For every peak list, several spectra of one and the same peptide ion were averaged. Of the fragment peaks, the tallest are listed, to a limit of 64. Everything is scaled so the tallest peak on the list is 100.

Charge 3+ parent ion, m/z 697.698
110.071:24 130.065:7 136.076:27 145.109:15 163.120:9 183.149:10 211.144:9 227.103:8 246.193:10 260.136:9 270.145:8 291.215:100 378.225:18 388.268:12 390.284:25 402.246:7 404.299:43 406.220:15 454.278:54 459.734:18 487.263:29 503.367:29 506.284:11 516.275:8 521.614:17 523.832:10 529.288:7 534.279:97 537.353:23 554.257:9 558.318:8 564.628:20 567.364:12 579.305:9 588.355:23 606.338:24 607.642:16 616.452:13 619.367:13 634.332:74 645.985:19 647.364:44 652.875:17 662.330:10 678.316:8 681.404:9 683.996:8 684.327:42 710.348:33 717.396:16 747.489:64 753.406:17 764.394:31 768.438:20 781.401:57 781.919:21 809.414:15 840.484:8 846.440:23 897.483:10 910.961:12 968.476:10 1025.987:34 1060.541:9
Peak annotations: y1 +K[iTRAQ4plex] at 291.215; y2 +Y at 454.278; y3 +I at 567.364; y4 +N at 681.404; y5 +S at 768.438; y6 +E at 897.483; y7 +Y at 1060.541; b1 +[iTRAQ4plex]-D at 260.136; b3 +IN at 487.263; b4 +F at 634.332; b5 +F at 781.401; b6 2+ +H at 459.734; b7 2+ +I at 516.275; b9 2+ +YE at 662.330; a4 at 606.338; a5 at 753.406; Imm-H at 110.071; Imm-Y at 136.076; intact tag at 145.109
Ranking: {"[iTRAQ4plex]-DINFFHIYESNIYK[iTRAQ4plex]": "99%"}
Modified residues: an iTRAQ 4-plex tag on the N-terminus and an iTRAQ 4-plex tag on K14 | Calculated monoisotopic mass: 2090.0717 Da | Bond coverage: 12 of 13 | Order not shown by the fragments: I2-N3

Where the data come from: The sample is from Plasmodium falciparum. Acquired with HCD fragmentation.